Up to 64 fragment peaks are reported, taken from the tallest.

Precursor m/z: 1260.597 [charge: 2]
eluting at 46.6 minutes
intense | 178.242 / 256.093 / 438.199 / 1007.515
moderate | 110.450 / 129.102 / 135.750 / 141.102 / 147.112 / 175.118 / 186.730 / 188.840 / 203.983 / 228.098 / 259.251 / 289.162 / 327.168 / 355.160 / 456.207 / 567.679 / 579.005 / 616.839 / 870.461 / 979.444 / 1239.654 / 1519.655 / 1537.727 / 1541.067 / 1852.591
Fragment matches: 256.093 = b2, 438.199 = b4-H2O, 1007.515 = y9, 870.461 = y8, 456.207 = b4, 355.160 = b3, 327.168 = a3, 129.102 = y1-H2O, 1537.727 = y13, 228.098 = a2, 147.112 = y1
Candidate peptides:
1. [+26.0157]-NDVTLGDEIEC[+57.0215]QIHYTTISSAK: 40%

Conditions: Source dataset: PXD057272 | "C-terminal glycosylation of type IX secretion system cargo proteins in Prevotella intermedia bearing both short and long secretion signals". Biological source: Prevotella intermedia ATCC 25611 = DSM 20706. Proteins were subjected to digestion with trypsin. MS instrument: Orbitrap Fusion Lumos.